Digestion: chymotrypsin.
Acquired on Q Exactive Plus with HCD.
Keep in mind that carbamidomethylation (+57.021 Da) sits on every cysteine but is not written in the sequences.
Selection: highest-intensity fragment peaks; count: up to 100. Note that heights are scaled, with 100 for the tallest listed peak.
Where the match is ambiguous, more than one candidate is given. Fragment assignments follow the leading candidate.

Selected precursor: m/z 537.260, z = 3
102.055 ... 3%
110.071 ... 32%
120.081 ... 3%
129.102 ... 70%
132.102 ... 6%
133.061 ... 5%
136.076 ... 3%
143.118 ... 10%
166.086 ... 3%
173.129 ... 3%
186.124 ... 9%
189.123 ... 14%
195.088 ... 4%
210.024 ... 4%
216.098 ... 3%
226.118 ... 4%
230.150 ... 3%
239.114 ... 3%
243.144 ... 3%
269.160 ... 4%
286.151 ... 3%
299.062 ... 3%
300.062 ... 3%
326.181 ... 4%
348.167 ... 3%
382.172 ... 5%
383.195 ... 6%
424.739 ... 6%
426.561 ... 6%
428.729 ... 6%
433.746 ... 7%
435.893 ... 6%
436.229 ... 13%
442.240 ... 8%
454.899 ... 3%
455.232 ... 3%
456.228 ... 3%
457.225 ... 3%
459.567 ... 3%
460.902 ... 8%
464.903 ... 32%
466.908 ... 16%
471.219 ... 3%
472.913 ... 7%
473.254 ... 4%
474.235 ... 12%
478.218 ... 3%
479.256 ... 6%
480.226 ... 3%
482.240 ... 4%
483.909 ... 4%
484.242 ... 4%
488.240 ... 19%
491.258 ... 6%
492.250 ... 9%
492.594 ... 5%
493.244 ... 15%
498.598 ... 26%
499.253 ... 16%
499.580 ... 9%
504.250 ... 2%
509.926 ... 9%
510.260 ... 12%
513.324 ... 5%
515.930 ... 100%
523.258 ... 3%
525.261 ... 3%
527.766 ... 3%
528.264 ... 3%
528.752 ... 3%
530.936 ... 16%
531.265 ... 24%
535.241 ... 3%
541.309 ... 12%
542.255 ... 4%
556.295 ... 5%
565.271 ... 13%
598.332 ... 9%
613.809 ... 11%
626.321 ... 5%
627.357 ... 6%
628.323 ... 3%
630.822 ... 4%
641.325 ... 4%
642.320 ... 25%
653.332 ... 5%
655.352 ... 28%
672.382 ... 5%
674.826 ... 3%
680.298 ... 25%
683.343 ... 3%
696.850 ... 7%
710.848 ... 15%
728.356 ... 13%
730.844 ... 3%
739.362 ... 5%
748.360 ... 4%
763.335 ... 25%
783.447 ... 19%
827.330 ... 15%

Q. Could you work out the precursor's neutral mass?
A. In daltons, 1608.758, from (m/z − 1.00728) × 3.

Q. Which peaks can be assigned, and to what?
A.
166.086,y_1 +F
436.229,y_3 +NR
565.271,y_4 +E
680.298,y_5 +D
827.330,y_6 +M[Oxidation]
478.218,y_7++ +K
535.241,y_9++ +GG
286.151,b_2 +ER
442.240,b_4 +GV
541.309,b_5 +V
598.332,b_6 +G
655.352,b_7 +G
783.447,b_8 +K
523.258,b_10++ +M[Oxidation]D
763.335,y_6-CH4SO
102.055,a_1
627.357,a_7
515.930,precursor-CH4SO+++
120.081,immonium F

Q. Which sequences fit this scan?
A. ERGVVGGKM[Oxidation]DENRF
Posterior probability: 99%

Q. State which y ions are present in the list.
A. y1, y3, y4, y5, y6, y7 and y9.

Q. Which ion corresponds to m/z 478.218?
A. Assignment for m/z 478.218: y_7++, i.e. the last 7 residues (KMDENRF), charge 2+.

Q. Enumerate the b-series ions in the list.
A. b2, b4, b5, b6, b7, b8 and b10.

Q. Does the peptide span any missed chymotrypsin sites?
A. Missed cleavages: none.